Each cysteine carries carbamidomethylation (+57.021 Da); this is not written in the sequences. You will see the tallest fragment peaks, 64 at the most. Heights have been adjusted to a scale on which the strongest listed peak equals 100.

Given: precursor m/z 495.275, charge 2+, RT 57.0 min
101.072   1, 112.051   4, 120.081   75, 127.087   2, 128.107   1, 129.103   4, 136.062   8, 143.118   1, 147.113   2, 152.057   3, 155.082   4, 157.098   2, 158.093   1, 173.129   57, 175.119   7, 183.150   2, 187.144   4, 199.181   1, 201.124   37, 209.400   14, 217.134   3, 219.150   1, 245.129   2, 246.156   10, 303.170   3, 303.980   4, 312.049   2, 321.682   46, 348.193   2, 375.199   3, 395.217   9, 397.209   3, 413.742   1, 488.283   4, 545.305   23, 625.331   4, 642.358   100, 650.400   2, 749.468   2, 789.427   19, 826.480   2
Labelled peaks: imm F (120.08), internal-PG-CO (127.09), internal-PG (155.08), y1-NH3 (158.09), a2 (173.13), y1 (175.12), b2 (201.12), internal-FP-CO (217.13), internal-FP (245.13), y2 (246.16), y6^2 (321.68), b3 (348.19), y3 (375.20), y7^2 (395.22), internal-PGLE (397.21), y4 (488.28), y5 (545.31), y6-NH3 (625.33), y6 (642.36), y7 (789.43)
Sequence: SLFPGLEAR
Certainty: 0.99
Chemical formula: C45H72N12O13 | Calculated mass: 988.5342 Da | Matched intensity: 86% | Bond coverage: 7 of 8 | Species: Mus musculus | Precursor neutral mass: 988.535 Da | Stretches of unproven order: S1-L2

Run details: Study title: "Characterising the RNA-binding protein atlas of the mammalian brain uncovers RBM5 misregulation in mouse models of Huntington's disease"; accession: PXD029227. Sample species: Mus musculus. Recorded for this sample: material: brain hemisphere dissociated cells; genotype: wild type (R6/2 littermate); treatment: UV cross-linked (254 nm); extract: oligo(dT) pull-down of RNA-bound peptides; method: Q Exactive HF, C18 nanoLC, DDA. Digested with trypsin. How were the ions fragmented? By HCD.